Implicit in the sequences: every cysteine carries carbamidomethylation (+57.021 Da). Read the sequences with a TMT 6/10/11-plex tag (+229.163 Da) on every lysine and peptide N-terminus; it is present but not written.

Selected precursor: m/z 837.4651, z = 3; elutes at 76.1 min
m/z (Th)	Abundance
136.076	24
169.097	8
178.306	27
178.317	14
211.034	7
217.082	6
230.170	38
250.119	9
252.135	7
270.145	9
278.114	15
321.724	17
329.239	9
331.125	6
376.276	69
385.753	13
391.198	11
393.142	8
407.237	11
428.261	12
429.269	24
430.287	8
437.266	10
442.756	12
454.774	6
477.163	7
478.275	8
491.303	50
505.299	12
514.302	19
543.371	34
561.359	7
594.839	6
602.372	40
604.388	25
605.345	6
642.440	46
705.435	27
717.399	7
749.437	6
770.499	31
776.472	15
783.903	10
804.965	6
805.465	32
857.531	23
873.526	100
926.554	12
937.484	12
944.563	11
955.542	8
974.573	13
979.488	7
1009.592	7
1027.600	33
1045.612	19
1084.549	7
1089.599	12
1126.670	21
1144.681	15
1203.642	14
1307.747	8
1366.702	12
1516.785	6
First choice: VTIVQSSTVYNDTPATIDK
Conf.: toss-up, 60%
Could also be: VTIVQSSTVYNDTPATLDK [toss-up, 40%]
Precursor neutral mass: 2509.373 Da
Ion assignments, assuming the first: 376.276 -> y1 | 491.303 -> y2 | 604.388 -> y3 | 705.435 -> y4 | 776.472 -> y5 | 873.526 -> y6 | 437.266 -> y6^2 | 974.573 -> y7 | 1089.599 -> y8 | 1203.642 -> y9 | 1366.702 -> y10 | 329.239 -> b1 | 430.287 -> b2 | 543.371 -> b3 | 642.440 -> b4 | 770.499 -> b5 | 857.531 -> b6 | 944.563 -> b7 | 1045.612 -> b8 | 1144.681 -> b9 | 1307.747 -> b10 | 428.261 -> y6-H2O^2 | 926.554 -> b7-H2O | 1027.600 -> b8-H2O | 1126.670 -> b9-H2O | 169.097 -> internal PA | 217.082 -> internal DT | 250.119 -> internal YN-CO | 252.135 -> internal TPA-H2O | 270.145 -> internal TPA | 278.114 -> internal YN | 331.125 -> internal NDT | 393.142 -> internal YND | 136.076 -> imm Y | 230.170 -> intact tag

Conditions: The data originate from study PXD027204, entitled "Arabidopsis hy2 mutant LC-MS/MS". Organism of origin: Arabidopsis thaliana. Experimental condition: strain: Col-4; material: seedlings; genotype: wild type; medium: half-strength Murashige and Skoog, 1% sucrose, agar; fraction: 5. The digest was prepared with trypsin. Fragmentation: HCD; instrument: Orbitrap Fusion Lumos.